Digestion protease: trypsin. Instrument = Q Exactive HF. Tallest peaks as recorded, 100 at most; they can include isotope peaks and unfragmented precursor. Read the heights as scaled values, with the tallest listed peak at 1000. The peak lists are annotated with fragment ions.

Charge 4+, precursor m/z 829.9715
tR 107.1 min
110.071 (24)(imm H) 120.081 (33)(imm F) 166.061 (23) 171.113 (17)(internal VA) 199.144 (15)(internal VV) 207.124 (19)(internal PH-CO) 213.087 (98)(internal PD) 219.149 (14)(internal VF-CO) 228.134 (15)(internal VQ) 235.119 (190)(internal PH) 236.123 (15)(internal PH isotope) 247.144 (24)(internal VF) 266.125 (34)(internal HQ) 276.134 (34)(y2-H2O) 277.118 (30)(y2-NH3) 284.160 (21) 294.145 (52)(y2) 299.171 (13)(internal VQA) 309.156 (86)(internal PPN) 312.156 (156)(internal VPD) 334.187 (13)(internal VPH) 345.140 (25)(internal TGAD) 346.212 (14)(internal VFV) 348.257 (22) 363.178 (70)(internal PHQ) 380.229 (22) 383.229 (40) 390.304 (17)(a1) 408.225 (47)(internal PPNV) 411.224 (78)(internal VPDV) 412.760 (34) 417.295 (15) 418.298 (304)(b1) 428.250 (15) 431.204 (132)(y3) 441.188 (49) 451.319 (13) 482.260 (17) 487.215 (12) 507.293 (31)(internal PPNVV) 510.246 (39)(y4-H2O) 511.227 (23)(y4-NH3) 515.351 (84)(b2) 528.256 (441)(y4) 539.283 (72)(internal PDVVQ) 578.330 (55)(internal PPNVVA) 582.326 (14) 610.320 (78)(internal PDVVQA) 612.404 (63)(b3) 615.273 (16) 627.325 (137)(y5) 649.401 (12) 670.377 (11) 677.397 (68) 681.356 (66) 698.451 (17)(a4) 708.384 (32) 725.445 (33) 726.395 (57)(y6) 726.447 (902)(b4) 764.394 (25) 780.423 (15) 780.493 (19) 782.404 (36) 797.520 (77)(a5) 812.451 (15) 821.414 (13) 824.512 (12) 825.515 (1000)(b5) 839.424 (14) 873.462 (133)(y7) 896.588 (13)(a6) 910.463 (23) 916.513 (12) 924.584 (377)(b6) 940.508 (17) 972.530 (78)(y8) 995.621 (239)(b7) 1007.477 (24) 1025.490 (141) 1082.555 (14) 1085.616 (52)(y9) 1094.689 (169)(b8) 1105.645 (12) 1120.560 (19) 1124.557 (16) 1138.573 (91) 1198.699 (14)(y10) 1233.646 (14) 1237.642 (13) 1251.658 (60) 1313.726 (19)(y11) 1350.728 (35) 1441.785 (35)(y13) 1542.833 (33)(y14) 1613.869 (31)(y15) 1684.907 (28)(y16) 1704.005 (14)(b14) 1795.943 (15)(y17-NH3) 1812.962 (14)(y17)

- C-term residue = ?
  Phenylalanine, written F.

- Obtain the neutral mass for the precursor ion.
  3315.857 Da. Working: subtract the proton mass 1.00728 from the m/z, then multiply by 4.

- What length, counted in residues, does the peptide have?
  The peptide is 29 residues long.

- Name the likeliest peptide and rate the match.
  [+304.2071]-LPPNVVAVPDVVQAATGADILVFVVPHQF
Confidence: 0.99

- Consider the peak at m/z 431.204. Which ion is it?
  m/z 431.204 is labelled y3, which refers to the last 3 residues (HQF), charge 1+.

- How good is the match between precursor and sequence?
  By calculation the m/z is 829.9712, which means an error of +0.4 ppm.

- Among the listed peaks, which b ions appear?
  b1, b2, b3, b4, b5, b6, b7, b8 and b14.

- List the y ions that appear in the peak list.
  y2, y3, y4, y5, y6, y7, y8, y9, y10, y11, y13, y14, y15, y16 and y17.